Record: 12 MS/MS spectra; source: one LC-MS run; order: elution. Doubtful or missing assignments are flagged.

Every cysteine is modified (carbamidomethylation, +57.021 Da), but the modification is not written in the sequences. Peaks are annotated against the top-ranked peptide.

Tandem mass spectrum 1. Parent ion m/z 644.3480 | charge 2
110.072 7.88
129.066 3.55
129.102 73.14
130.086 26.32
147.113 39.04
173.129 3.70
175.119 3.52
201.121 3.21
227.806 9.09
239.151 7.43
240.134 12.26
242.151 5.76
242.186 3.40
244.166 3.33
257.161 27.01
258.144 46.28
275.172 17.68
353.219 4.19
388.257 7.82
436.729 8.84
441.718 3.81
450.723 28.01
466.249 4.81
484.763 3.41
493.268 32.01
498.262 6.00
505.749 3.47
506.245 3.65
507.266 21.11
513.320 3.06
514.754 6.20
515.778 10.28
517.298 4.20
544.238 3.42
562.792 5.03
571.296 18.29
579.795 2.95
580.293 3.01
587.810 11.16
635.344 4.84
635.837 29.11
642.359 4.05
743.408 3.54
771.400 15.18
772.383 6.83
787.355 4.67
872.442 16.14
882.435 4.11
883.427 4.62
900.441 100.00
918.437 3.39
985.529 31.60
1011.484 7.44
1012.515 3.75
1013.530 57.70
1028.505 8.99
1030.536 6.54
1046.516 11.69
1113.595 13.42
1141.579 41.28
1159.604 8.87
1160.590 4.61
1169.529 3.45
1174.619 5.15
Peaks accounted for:
147.113: y1
275.172: y2
388.257: y3
517.298: y4
466.249: y7 2+
1046.516: y8
1174.619: y9
587.810: y9 2+
242.186: b2
513.320: b4
642.359: b5
771.400: b6
900.441: b7
450.723: b7 2+
1013.530: b8
507.266: b8 2+
1141.579: b9
571.296: b9 2+
129.102: y1-H2O
130.086: y1-NH3
257.161: y2-H2O
258.144: y2-NH3
1028.505: y8-H2O
514.754: y8-H2O 2+
882.435: b7-H2O
883.427: b7-NH3
441.718: b7-H2O 2+
498.262: b8-H2O 2+
562.792: b9-NH3 2+
743.408: a6
985.529: a8
1113.595: a9
635.344: p-H2O 2+
635.837: p-NH3 2+
242.151: int IQ
544.238: int REEE
Match: IKDREEEIQK, probability 0.99
Modifications: none
Calculated mass: 1286.6830 Da
Bonds covered: 9 of 9
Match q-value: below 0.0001
Protein match: Golgin subfamily A member 5 (Golga5, Q9QYE6)
Species: Mus musculus

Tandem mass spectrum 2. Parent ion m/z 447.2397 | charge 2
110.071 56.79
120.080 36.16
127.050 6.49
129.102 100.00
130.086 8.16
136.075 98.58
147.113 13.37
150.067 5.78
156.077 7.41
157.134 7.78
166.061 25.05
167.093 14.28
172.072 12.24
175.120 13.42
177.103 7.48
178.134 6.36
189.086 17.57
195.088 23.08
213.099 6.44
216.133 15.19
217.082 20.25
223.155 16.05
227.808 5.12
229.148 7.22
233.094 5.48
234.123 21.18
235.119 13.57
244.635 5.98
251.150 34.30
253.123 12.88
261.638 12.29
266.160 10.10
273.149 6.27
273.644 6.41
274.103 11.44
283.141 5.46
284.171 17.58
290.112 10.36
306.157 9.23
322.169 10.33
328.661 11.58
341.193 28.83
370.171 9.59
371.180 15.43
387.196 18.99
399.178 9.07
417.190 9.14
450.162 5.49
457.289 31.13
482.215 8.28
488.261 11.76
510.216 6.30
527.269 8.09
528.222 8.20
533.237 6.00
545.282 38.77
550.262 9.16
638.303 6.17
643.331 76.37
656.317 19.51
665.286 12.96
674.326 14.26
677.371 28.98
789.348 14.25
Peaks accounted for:
147.113: y1
284.171: y2
643.331: y5
322.169: y5 2+
251.150: b2
129.102: y1-H2O
130.086: y1-NH3
266.160: y2-H2O
223.155: a2
110.071: imm(H)
Match: HIMEVHK, probability 0.75
Likely co-fragmented peptide: SKGNYDEGFGHK [z=3] - b2 216.133, y3 341.193, b4 387.196, y4 488.261, y5 545.282, b5 550.262, b6 665.286, y6 674.326, y7 789.348

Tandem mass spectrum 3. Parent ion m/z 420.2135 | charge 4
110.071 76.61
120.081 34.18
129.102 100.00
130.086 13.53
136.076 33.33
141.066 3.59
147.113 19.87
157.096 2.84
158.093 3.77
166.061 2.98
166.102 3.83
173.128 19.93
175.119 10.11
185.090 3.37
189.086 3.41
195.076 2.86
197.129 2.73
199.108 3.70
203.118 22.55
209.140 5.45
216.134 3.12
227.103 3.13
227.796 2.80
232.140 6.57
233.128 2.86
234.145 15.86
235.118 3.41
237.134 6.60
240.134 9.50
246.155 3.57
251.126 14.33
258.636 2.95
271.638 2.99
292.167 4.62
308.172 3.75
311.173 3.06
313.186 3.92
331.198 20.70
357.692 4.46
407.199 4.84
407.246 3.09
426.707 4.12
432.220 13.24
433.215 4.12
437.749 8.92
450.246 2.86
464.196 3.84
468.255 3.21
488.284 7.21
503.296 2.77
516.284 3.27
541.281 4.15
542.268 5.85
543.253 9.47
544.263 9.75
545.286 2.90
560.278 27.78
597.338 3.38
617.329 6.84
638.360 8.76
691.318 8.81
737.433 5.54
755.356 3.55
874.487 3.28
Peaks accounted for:
147.113: y1
234.145: y2
331.198: y3
166.102: y3 2+
542.268: y10 2+
199.108: b5 3+
129.102: y1-H2O
130.086: y1-NH3
216.134: y2-H2O
313.186: y3-H2O
157.096: y3-H2O 2+
110.071: imm(H)
Match: HSLEKPDSENIPPSK, probability 0.55
Likely co-fragmented peptide: EKANGTTVHVGIHPSK [z=4] - y4 468.255, y6 638.360, y7 737.433, y8 874.487

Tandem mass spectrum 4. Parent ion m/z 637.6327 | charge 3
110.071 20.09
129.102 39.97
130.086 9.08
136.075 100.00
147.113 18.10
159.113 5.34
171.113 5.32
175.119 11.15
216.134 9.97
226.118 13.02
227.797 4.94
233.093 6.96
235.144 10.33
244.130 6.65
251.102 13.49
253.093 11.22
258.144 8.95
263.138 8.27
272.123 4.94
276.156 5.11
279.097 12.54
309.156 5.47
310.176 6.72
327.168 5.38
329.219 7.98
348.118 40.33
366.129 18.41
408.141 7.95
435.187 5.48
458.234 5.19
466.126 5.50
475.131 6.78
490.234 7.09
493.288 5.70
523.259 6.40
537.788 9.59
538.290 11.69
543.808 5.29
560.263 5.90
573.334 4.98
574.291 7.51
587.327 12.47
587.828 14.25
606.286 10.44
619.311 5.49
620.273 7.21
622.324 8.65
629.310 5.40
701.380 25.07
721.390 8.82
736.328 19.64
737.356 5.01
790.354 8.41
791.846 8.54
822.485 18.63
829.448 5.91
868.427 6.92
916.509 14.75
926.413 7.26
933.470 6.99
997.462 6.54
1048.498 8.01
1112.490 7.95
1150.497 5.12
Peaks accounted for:
175.119: y1
926.413: y7
1150.497: y9
736.328: y12 2+
791.846: y13-NH3 2+
309.156: int PTQ-H2O
327.168: int PTQ
110.071: imm(H)
136.075: imm(Y)
Match: LPTQPSHSHCVNNTYR, probability 0.90
Modifications: only the fixed ones
Calculated mass: 1909.8853 Da
Bonds covered: 4 of 15
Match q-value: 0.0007
Protein match: Kelch-like protein 22 (Klhl22, Q99JN2)
Species: Mus musculus
Likely co-fragmented peptide: YDEM(+15.99)VESMKK [z=2] - y1 147.113, b2 279.097, b3 408.141, y5 622.324, y6 721.390, y7 868.427, y9 1112.490

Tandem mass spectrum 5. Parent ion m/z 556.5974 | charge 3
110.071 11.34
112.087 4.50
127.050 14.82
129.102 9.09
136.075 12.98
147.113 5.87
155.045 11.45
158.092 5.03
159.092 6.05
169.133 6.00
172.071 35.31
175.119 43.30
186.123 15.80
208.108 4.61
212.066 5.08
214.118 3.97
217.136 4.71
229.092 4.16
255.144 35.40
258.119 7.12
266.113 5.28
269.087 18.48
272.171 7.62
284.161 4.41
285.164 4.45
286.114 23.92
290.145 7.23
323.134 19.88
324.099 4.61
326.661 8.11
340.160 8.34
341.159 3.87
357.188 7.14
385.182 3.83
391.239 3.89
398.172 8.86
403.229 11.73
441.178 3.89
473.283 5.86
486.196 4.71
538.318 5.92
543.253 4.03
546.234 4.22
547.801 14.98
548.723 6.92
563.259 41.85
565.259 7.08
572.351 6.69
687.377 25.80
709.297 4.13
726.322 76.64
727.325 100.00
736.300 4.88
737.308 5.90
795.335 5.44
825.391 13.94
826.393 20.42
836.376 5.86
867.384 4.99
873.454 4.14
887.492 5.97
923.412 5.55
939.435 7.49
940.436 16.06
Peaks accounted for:
175.119: y1
473.283: y4
572.351: y5
687.377: y6
873.454: y7
543.253: b5
795.335: b7
398.172: b7 2+
548.723: b9 2+
158.092: y1-NH3
357.188: y3-NH3
341.159: b3-H2O
110.071: imm(H)
112.087: imm(R-NH3)
159.092: imm(W)
Match: SDRPSHDWDVVQAR, probability 0.90
Modifications: none
Calculated mass: 1666.7812 Da
Bonds covered: 6 of 13
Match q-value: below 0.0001
Protein match: Synaptopodin (Synpo, Q8CC35)
Species: Mus musculus

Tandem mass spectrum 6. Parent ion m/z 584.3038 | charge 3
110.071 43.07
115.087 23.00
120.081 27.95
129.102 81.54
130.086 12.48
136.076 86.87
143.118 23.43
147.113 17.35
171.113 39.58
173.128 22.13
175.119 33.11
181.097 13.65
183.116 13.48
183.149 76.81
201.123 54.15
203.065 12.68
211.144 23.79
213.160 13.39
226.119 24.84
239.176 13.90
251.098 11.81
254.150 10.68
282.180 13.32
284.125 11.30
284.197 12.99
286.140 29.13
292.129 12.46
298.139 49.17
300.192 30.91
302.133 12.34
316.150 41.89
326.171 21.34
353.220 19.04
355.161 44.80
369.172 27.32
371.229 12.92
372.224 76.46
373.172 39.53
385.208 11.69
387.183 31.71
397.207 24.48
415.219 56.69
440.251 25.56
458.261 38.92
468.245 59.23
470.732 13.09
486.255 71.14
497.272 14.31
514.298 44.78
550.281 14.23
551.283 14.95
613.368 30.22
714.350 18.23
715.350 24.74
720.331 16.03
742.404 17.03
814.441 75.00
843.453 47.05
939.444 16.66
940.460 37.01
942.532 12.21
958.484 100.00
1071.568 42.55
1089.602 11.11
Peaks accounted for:
175.119: y1
814.441: y7
942.532: y8
1089.602: y9
115.087: a2
120.081: imm(F)
136.076: imm(Y)
Match: AAYQEVFKPENVSLR, probability 0.90
Modifications: none
Calculated mass: 1749.9050 Da
Bonds covered: 4 of 14
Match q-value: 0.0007
Protein match: Nonsense-mediated mRNA decay factor SMG5 (Smg5, Q6ZPY2)
Species: Mus musculus

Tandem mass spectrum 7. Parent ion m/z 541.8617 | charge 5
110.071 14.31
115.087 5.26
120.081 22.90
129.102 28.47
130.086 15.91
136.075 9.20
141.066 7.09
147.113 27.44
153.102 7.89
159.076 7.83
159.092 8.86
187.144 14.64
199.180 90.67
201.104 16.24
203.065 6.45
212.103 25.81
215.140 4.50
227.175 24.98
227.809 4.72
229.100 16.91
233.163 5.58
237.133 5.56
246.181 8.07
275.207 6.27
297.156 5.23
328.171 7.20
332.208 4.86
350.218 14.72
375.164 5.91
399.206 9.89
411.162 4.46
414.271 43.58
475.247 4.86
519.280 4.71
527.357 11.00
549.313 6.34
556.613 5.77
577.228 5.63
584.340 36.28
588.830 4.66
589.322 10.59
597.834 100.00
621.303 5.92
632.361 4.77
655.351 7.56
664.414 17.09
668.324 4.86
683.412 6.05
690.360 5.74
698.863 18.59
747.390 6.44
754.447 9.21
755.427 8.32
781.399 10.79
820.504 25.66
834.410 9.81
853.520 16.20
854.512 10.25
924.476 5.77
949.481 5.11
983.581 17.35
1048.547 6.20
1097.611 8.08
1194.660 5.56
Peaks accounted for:
147.113: y1
275.207: y2
519.280: y4
632.361: y5
747.390: y6
834.410: y14 2+
556.613: y14 3+
411.162: b4
621.303: b6
129.102: y1-H2O
130.086: y1-NH3
110.071: imm(H)
159.092: imm(W)
Match: TDGHPIMAAGSPCGHIGLWDLEDKK, probability 0.90
Modifications: only the fixed ones
Calculated mass: 2704.2738 Da
Bonds covered: 8 of 24
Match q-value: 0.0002
Protein match: WD repeat domain 36 (Wdr36, Q3TAQ9)
Species: Mus musculus

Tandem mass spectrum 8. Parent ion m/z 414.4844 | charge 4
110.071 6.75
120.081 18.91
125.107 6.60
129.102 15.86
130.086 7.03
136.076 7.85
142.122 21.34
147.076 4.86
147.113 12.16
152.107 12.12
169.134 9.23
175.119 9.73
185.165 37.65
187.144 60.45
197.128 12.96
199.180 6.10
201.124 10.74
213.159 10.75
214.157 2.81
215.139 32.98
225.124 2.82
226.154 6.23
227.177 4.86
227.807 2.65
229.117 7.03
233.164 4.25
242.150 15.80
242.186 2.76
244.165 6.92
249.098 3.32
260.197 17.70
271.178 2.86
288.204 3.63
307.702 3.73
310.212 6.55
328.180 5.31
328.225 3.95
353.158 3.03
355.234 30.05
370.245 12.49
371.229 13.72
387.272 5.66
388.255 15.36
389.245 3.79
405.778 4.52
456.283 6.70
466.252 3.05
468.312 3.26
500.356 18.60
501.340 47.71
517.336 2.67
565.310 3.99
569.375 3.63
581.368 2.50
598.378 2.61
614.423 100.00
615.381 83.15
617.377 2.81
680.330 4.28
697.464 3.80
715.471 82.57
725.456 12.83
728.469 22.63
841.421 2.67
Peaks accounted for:
147.113: y1
260.197: y2
388.255: y3
501.340: y4
129.102: y1-H2O
130.086: y1-NH3
242.186: y2-H2O
370.245: y3-H2O
371.229: y3-NH3
120.081: imm(F)
136.076: imm(Y)
Match: EELTRYLFTLQIK with an M+1 precursor, probability 0.80

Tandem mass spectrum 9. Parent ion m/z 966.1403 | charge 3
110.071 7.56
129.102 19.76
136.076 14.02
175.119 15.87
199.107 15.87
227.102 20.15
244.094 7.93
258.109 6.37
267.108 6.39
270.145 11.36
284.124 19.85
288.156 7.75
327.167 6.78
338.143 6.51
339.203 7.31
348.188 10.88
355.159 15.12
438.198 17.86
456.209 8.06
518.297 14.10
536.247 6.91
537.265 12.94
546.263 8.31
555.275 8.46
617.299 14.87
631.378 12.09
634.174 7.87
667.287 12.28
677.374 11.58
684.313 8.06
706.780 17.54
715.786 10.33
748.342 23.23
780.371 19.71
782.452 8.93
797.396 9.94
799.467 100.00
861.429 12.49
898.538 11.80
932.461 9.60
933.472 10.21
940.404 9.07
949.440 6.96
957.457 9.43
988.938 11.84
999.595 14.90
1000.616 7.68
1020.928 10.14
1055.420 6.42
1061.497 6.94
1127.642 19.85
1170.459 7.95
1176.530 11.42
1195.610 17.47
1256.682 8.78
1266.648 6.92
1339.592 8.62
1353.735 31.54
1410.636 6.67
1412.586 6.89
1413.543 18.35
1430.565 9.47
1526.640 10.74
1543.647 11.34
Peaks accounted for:
348.188: y3
518.297: y5
631.378: y6
799.467: y8
898.538: y9
999.595: y10
1127.642: y12
1256.682: y13
1353.735: y14
677.374: y14 2+
684.313: b6
797.396: b7
1430.565: b12
715.786: b12 2+
1543.647: b13
129.102: y1-H2O
536.247: b5-NH3
667.287: b6-NH3
780.371: b7-NH3
940.404: b8-NH3
1055.420: b9-NH3
1170.459: b10-NH3
1413.543: b12-NH3
706.780: b12-H2O 2+
1526.640: b13-NH3
199.107: int PE-CO
227.102: int PE
244.094: int DQ
258.109: int EGA
270.145: int SLS-H2O
284.124: int PEG
288.156: int SLS
339.203: int PALG
355.159: int PEGA
456.209: int PEGAT
555.275: int PEGATV
110.071: imm(H)
Match: QSLSHMLCDDQDLPEGATVPALGLSNK, probability 0.90
Modifications: only the fixed ones
Calculated mass: 2895.3743 Da
Bonds covered: 12 of 26
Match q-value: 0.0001
Protein match: Elongator complex protein 2 (Elp2, Q91WG4)
Species: Mus musculus

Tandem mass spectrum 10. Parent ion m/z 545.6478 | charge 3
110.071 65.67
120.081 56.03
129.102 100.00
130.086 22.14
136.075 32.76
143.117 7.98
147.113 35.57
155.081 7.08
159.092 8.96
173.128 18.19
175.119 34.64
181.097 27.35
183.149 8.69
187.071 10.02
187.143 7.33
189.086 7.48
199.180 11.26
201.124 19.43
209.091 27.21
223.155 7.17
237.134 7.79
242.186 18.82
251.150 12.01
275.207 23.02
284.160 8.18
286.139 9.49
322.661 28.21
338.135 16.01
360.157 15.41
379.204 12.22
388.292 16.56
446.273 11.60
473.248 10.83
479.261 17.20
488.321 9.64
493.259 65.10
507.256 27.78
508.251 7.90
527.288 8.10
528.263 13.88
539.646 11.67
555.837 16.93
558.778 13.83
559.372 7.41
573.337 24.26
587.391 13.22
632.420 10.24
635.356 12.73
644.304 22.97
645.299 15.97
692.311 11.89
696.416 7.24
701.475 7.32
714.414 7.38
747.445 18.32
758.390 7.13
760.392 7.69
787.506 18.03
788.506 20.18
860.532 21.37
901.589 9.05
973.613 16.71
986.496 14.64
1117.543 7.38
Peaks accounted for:
147.113: y1
275.207: y2
388.292: y3
632.420: y5
747.445: y6
860.532: y7
973.613: y8
555.837: y9 2+
129.102: y1-H2O
130.086: y1-NH3
696.416: y12-H2O 2+
209.091: b2-NH3
338.135: b3-NH3
507.256: b5-H2O
644.304: b6-H2O
645.299: b6-NH3
322.661: b6-H2O 2+
758.390: b7-NH3
379.204: b7-H2O 2+
986.496: b9-NH3
493.259: b9-H2O 2+
1117.543: b10-NH3
558.778: b10-H2O 2+
539.646: p-H2O 3+
223.155: int HL-CO
237.134: int VH
242.186: int LK
251.150: int HL
360.157: int LDM
479.261: int HLLD
110.071: imm(H)
Match: QPEAVHLLDMILKK, probability 0.99
Modifications: none
Calculated mass: 1633.9225 Da
Bonds covered: 8 of 13
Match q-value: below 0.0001
Protein match: MKIAA0225 protein (Nup205, Q6ZQG1)
Species: Mus musculus

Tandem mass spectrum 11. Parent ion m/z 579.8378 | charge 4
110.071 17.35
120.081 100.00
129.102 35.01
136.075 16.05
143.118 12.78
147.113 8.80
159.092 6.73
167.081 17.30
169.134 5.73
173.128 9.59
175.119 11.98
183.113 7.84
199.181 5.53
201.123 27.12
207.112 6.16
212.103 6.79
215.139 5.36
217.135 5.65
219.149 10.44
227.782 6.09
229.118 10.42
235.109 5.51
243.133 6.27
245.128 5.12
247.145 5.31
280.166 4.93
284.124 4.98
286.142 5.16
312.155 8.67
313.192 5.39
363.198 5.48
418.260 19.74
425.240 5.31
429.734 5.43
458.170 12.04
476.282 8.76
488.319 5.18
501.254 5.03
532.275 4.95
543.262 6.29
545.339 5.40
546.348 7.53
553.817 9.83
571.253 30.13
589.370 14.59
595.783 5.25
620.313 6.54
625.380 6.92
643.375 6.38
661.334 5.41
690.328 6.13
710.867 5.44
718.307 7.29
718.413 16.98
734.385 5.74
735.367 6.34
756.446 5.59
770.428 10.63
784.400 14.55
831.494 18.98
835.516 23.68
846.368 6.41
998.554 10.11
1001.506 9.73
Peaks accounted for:
175.119: y1
488.319: y4
625.380: y5
313.192: y5 2+
835.516: y7
418.260: y7 2+
553.817: y10 2+
998.554: b9
110.071: imm(H)
Match: KLAQTLDLDVLGDVPLHLSIR, probability 0.90
Modifications: none
Calculated mass: 2315.3213 Da
Bonds covered: 6 of 20
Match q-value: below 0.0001
Protein match: Iron-sulfur cluster transfer protein NUBPL (Nubpl, Q9CWD8)
Species: Mus musculus
Likely co-fragmented peptide: ESILELITSR [z=2] - y3 363.198, y4 476.282, y5 589.370, y6 718.413, y7 831.494

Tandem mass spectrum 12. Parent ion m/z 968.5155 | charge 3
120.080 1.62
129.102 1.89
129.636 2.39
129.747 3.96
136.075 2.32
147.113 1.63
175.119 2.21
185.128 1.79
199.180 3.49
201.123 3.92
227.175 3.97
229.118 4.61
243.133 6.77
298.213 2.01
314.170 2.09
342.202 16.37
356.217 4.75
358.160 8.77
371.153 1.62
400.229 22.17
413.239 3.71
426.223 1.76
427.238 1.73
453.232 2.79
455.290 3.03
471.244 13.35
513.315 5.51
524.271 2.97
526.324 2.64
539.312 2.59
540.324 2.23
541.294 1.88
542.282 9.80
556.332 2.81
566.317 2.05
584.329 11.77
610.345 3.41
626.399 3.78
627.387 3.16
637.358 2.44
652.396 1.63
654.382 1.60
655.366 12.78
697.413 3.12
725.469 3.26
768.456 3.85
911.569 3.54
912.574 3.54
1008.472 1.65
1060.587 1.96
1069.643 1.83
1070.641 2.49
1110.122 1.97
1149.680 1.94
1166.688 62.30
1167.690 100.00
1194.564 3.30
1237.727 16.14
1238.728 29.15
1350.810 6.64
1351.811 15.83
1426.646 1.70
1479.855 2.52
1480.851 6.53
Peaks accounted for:
147.113: y1
1060.587: y18 2+
1110.122: y19 2+
129.102: y1-H2O
912.574: y8-H2O
120.080: imm(F)
Match: AGSPGSEVVTLQQFLEESNKLTSIQLK, probability 0.60

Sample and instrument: The sample is from Mus musculus. FASP digestion (TCEP reduction, iodoacetamide alkylation, trypsin/LysC), C18 StageTip desalting; nanoLC on 50 cm C18 column, 150 min gradient, Orbitrap Exploris 480, data-dependent HCD acquisition, label-free quantification. The protein sample was treated with trypsin for digestion. Fragmentation: HCD; instrument: Orbitrap Exploris 480.